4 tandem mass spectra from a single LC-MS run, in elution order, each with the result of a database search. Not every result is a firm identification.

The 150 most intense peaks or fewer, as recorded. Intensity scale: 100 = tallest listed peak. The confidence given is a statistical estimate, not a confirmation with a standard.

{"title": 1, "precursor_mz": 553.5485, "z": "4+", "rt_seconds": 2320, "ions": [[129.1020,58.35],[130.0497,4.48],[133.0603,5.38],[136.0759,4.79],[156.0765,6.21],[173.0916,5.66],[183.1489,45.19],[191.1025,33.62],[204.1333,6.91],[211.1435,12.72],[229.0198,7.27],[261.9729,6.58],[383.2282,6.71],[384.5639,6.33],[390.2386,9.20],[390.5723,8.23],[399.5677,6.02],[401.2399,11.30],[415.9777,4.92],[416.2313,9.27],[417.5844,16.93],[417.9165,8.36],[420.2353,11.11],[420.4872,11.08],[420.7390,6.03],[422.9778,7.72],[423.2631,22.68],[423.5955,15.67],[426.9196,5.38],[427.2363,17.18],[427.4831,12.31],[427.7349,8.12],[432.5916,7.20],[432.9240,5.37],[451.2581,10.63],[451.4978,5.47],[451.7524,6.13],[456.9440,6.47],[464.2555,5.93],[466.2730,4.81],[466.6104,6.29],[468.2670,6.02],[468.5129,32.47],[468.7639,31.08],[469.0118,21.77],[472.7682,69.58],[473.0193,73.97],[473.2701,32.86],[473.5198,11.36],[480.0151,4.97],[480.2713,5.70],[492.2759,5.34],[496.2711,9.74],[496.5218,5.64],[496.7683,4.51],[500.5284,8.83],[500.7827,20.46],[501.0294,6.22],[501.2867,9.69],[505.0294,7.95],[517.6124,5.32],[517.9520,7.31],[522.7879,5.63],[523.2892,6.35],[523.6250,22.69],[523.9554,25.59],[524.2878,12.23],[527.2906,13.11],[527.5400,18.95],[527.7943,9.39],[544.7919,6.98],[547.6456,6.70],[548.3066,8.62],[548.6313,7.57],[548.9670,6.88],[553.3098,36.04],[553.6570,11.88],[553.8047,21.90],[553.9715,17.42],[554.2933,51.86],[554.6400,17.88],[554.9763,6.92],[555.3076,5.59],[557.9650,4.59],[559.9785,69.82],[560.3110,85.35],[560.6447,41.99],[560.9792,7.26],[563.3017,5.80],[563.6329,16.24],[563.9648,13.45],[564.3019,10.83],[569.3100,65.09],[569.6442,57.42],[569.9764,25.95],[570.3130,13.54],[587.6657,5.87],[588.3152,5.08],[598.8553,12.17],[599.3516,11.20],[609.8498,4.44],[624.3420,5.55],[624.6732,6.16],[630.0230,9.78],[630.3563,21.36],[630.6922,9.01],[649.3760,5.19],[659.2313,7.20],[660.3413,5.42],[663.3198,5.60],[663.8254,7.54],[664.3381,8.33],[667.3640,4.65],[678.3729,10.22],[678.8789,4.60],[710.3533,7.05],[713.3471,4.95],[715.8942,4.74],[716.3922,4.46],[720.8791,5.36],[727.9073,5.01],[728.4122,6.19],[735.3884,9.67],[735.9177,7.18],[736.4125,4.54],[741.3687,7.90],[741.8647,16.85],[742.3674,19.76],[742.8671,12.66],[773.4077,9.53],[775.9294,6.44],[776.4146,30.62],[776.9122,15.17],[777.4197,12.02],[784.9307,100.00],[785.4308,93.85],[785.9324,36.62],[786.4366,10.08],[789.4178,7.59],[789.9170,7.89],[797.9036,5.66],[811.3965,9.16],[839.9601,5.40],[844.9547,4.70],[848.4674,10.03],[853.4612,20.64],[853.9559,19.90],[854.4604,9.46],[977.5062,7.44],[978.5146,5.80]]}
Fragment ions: y2 at 191.1025, y4 at 401.2399, y7 at 710.3533, y8 at 811.3965, y13(3+) at 480.2713, y14(3+) at 517.9520, b7 at 773.4077, b8(2+) at 451.2581, b9(2+) at 500.7827, y2-H2O at 173.0916, y4-H2O at 383.2282, b9-NH3(2+) at 492.2759, b9(2+)+i at 501.2867
Peptide call: KC[Carbamidomethyl]RSAGIKVIM[Carbamidomethyl]VTGDHPITA (long shot, 30%); or another sequence or form (likely, 70%)
Precursor neutral mass: 2210.165 Da

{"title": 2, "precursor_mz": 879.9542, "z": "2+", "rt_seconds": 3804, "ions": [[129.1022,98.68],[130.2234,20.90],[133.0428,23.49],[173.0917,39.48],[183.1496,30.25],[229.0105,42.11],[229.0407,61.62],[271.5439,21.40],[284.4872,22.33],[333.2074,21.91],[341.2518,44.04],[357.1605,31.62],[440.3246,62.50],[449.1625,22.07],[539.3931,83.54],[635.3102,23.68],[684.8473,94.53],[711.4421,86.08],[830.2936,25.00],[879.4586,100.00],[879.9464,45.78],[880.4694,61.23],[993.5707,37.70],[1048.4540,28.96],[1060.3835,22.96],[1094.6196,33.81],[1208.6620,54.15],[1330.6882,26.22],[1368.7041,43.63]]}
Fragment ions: y10 at 1048.4540, b3 at 341.2518, b4 at 440.3246, b5 at 539.3931, b7 at 711.4421, b10 at 993.5707, b11 at 1094.6196, b12 at 1208.6620, b13 at 1368.7041, b13(2+) at 684.8473, int(TA) at 173.0917, Imm-C(cam) at 133.0428
Peptide call: KVIVVGN[Deamidated]PANTNC[Carbamidomethyl]LTAS (very likely, 95%)
Calculated monoisotopic mass: 1757.8982 Da
Error: -2.5 ppm
Precursor neutral mass: 1757.894 Da
Residues the ladder does not order: K1-I3, G6-N7, P8-N10, L14-S17

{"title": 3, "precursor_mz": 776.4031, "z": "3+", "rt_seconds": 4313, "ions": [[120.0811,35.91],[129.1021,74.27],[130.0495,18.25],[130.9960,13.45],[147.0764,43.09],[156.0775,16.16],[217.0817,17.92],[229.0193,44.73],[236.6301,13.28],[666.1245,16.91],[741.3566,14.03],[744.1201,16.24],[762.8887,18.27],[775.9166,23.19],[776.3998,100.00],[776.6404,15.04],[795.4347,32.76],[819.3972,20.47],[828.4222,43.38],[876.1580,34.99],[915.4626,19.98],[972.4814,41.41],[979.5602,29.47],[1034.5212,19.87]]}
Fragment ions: y1 at 147.0764, y7 at 828.4222, y8 at 915.4626, y9 at 972.4814, b7 at 795.4347, b9 at 979.5602, b19(2+) at 1034.5212, y1-NH3 at 130.0495, Imm-F at 120.0811
Peptide call: KVANE[Carbamidomethyl]PVLAFTQGSPERDALQ (long shot, 20%); or [Carbamidomethyl]-KVANEPVLAFTQGSPERDALQ (long shot, 10%); or another sequence or form (likely, 70%)
Precursor neutral mass: 2326.187 Da

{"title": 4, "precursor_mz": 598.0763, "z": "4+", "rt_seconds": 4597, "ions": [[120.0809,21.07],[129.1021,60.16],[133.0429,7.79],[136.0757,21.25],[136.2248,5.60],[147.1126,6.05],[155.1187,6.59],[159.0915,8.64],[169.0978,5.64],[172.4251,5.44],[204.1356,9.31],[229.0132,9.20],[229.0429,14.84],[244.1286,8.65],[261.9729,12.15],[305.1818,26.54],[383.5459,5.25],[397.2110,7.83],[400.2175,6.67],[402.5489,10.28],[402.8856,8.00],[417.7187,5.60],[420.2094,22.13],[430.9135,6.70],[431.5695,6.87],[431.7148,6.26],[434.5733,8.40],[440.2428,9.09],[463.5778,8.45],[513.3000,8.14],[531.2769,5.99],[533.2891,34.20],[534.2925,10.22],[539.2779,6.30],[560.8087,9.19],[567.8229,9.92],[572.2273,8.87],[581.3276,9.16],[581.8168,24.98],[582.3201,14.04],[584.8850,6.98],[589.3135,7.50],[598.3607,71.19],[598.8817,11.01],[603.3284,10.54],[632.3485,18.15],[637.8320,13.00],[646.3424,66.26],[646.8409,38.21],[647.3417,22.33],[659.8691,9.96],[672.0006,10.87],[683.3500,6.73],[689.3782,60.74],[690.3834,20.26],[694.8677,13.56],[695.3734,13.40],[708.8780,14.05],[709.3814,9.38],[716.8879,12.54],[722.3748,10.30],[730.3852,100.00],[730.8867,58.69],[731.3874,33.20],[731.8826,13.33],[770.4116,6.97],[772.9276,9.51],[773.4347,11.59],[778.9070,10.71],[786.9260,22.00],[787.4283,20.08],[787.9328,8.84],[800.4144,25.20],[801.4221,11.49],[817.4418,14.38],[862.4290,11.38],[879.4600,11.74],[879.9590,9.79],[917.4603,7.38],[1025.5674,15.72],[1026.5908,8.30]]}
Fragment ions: y1 at 147.1126, y2 at 204.1356, y3 at 305.1818, y4 at 420.2094, y5 at 533.2891, y6 at 632.3485, y7 at 689.3782, y8 at 817.4418, b6 at 770.4116, b9 at 1025.5674, b9(2+) at 513.3000, b10(2+) at 581.8168, b11(2+) at 646.3424, b12(2+) at 694.8677, b12(3+) at 463.5778, b13(2+) at 730.3852, b14(2+) at 786.9260, b16(2+) at 879.4600, y1-H2O at 129.1021, y8-NH3 at 800.4144, y8-H2O(2+) at 400.2175, b11-NH3(2+) at 637.8320, int(PA) at 169.0978, y5+i at 534.2925, b10(2+)+i at 582.3201, b11(2+)+i at 646.8409, b11(2+)+2i at 647.3417, y7+i at 690.3834, b12(2+)+i at 695.3734, b13(2+)+i at 730.8867, b13(2+)+2i at 731.3874, b13(2+)+3i at 731.8826, b14(2+)+i at 787.4283, b14(2+)+2i at 787.9328, y8-NH3+i at 801.4221, b16(2+)+i at 879.9590
Peptide call: [Carbamyl]-KRLEAELAAHEPAIQGVLDTGK (long shot, 35%); or K[Carbamyl]RLEAELAAHEPAIQGVLDTGK (long shot, 20%); or another sequence or form (toss-up, 45%)
Precursor neutral mass: 2388.276 Da

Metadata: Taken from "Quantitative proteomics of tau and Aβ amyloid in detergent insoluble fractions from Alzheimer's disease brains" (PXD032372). Sample from Homo sapiens. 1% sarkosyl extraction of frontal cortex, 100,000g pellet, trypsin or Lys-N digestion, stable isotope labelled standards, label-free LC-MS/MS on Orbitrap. Experimental condition: material: frontal cortex; clinical group: Alzheimer's disease. Proteolytic enzyme: Lys-N. Acquired on Orbitrap Eclipse with HCD.